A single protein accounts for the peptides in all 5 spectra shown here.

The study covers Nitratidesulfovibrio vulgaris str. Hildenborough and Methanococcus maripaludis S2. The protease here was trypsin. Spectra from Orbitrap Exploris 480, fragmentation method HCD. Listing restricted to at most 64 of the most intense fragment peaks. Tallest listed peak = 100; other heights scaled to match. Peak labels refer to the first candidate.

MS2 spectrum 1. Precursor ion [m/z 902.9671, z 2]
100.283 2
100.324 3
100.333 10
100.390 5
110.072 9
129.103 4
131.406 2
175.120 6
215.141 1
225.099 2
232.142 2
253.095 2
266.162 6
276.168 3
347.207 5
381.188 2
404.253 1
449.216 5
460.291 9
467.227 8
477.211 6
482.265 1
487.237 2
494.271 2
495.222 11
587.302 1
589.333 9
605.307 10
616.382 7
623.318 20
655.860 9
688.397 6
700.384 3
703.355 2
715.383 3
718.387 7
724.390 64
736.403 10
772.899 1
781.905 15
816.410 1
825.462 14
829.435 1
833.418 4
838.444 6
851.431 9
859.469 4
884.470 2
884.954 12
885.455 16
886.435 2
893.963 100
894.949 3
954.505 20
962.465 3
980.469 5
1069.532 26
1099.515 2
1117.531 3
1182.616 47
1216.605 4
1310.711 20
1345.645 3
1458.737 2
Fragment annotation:
H immonium: 110.072
y1: 175.120
a2: 215.141
int(DH-CO): 225.099
int(DH): 253.095
int(HK): 266.162
y2: 276.168
y3: 347.207
int(DHK): 381.188
y4: 460.291
a4: 467.227
b4-H2O: 477.211
int(LDHK): 494.271
b4: 495.222
y5: 589.333
b5-H2O: 605.307
b5: 623.318
y11++: 655.860
y6: 688.397
y12-H2O++: 715.383
b6-H2O: 718.387
y12++: 724.390
b6: 736.403
y13-H2O++: 772.899
y13++: 781.905
y7: 825.462
y14-H2O++: 829.435
b7-H2O: 833.418
y14++: 838.444
b7: 851.431
precursor-H2O++: 893.963
y8: 954.505
b8-H2O: 962.465
b8: 980.469
y9: 1069.532
b9-H2O: 1099.515
b9: 1117.531
y10: 1182.616
b10: 1216.605
y11: 1310.711
b11: 1345.645
b12: 1458.737
Best hit: ELDHKLDEHVELATR [0.99]

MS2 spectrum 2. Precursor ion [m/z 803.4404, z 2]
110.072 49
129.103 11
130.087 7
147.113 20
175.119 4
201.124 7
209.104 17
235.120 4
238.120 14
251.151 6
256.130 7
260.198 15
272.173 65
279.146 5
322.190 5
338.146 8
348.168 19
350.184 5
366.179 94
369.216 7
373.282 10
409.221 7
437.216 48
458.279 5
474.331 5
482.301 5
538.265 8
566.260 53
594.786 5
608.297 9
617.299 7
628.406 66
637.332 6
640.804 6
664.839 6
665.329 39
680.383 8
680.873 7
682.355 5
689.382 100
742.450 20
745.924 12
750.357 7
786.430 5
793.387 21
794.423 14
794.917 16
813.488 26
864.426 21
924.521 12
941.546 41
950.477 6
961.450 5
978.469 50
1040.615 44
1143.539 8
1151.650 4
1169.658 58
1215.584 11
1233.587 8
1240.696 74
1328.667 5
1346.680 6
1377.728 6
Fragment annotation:
H immonium: 110.072
y1-H2O: 129.103
y1-NH3: 130.087
y1: 147.113
a2: 201.124
int(HA): 209.104
int(PGT-H2O): 238.120
int(IH): 251.151
int(PGT): 256.130
y2: 260.198
int(IHA): 322.190
int(HAE): 338.146
b3-H2O: 348.168
b3: 366.179
int(PGTL): 369.216
y3: 373.282
a4: 409.221
b4: 437.216
y4: 474.331
int(PGTLI): 482.301
b10++: 538.265
b5: 566.260
b12-H2O++: 608.297
b12++: 617.299
y6: 628.406
a6: 637.332
b13-H2O++: 664.839
b6: 665.329
y13-H2O++: 680.383
y13-NH3++: 680.873
y13++: 689.382
y7: 742.450
y14++: 745.924
b7: 793.387
precursor-NH3++: 794.917
y8: 813.488
b8: 864.426
y9-NH3: 924.521
y9: 941.546
a9: 950.477
b9-NH3: 961.450
b9: 978.469
y10: 1040.615
y11-H2O: 1151.650
y11: 1169.658
b12-H2O: 1215.584
b12: 1233.587
y12: 1240.696
b13-H2O: 1328.667
b13: 1346.680
Best hit: DIHAEVQANPGTLIK [0.99]

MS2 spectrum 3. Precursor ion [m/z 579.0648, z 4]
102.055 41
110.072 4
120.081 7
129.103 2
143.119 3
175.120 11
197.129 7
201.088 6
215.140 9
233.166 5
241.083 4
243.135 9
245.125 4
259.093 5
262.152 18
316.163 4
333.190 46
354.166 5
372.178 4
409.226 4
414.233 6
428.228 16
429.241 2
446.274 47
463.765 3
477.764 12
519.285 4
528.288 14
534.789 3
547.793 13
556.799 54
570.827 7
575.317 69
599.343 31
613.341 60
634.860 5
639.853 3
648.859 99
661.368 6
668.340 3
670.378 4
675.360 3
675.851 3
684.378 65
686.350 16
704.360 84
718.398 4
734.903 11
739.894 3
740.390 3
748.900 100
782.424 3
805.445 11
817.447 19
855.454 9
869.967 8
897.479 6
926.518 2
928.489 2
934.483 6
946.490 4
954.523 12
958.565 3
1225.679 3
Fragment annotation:
E immonium: 102.055
H immonium: 110.072
y1: 175.120
int(AE): 201.088
int(EI-CO): 215.140
int(EE-H2O): 241.083
int(EI): 243.135
y2-NH3: 245.125
int(EE): 259.093
y2: 262.152
y3-NH3: 316.163
y3: 333.190
int(EIE-H2O): 354.166
int(EIE): 372.178
y7++: 409.226
b7++: 428.228
y4: 446.274
b8++: 477.764
b9-H2O++: 519.285
b9++: 528.288
b10-H2O++: 547.793
b10++: 556.799
y5: 575.317
b11++: 613.341
b12-H2O++: 639.853
b12++: 648.859
b5: 661.368
b13++: 684.378
y6-H2O: 686.350
y6: 704.360
b6: 718.398
b14-H2O++: 739.894
b14-NH3++: 740.390
b14++: 748.900
b15++: 805.445
y7: 817.447
b7: 855.454
b16++: 869.967
b17++: 934.483
y8: 946.490
b8: 954.523
b11: 1225.679
Best hit: LREYVGHVTGLAAEIEELASR [0.98]

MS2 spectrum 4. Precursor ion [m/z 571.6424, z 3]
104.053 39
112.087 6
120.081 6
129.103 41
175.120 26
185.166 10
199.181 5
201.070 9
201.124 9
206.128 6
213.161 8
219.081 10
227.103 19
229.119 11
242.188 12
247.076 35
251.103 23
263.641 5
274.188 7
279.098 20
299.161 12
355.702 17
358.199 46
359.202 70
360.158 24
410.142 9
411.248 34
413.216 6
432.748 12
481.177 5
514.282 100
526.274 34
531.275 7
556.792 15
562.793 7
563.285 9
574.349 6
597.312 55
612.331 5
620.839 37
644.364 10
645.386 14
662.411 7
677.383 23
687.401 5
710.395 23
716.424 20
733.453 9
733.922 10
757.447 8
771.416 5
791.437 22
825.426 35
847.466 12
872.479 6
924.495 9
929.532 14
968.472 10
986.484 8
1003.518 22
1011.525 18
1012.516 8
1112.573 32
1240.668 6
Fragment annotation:
M immonium: 104.053
R-NH3 immonium: 112.087
y1: 175.120
int(DI-CO): 201.124
y3++: 206.128
a2: 219.081
int(DI): 229.119
int(LK): 242.188
b2: 247.076
y4++: 263.641
y2: 274.188
y5++: 299.161
y6++: 355.702
b3: 360.158
y3: 411.248
y7++: 413.216
y4: 526.274
y10++: 556.792
y5: 597.312
y11-NH3++: 612.331
y11++: 620.839
y12++: 677.383
y6: 710.395
y13++: 733.922
b7-H2O: 771.416
y14++: 791.437
y7: 825.426
y8: 924.495
b9-NH3: 986.484
b9: 1003.518
y9: 1011.525
y10: 1112.573
y11: 1240.668
Best hit: MDILKTSVDLADHVR [0.99]
Probably mixed in: DYMAALFRR [z=2] - b2 279.098, b3 410.142, b4 481.177, y5 662.411, y6 733.453, b8 968.472

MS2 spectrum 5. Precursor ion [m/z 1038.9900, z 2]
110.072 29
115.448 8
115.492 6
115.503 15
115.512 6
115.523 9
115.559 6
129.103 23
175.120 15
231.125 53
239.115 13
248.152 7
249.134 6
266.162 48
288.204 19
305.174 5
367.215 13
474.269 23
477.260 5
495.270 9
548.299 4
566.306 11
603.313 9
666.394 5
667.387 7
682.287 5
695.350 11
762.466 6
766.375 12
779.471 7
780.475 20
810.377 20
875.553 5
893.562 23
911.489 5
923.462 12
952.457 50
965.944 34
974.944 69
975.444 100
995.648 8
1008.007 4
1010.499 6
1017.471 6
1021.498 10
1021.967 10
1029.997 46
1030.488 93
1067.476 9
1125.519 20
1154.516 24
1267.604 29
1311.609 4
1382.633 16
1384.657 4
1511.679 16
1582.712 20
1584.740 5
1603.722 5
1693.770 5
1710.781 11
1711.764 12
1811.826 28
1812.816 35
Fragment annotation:
H immonium: 110.072
y1: 175.120
int(HT): 239.115
b2-H2O: 248.152
b2-NH3: 249.134
b2: 266.162
y2: 288.204
b3: 367.215
y4: 474.269
b4-H2O: 477.260
b4: 495.270
b5-H2O: 548.299
b5: 566.306
y5: 603.313
b6: 695.350
y6: 766.375
b7: 810.377
b8: 923.462
y7: 952.457
y16-H2O++: 965.944
y16++: 974.944
y16++ isotope: 975.444
b9: 1010.499
precursor-H2O++: 1029.997
precursor-NH3++: 1030.488
y8: 1067.476
b10: 1125.519
y9: 1154.516
y10: 1267.604
b11: 1311.609
y11: 1382.633
y12: 1511.679
y13: 1582.712
b13: 1603.722
y14: 1710.781
y15: 1811.826
y15 isotope: 1812.816
Best hit: KHTQAEDLSDWYEGELR [0.99]

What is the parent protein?
Phosphoenolpyruvate synthase (DVU_1833, Q72B07, Nitratidesulfovibrio vulgaris).

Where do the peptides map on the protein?
DIHAEVQANPGTLIK (123-137), LREYVGHVTGLAAEIEELASR (677-697), ELDHKLDEHVELATR (715-729), MDILKTSVDLADHVR (731-745), KHTQAEDLSDWYEGELR (1104-1120).

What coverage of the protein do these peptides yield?
The covered part amounts to 83 of 1191 residues (7%).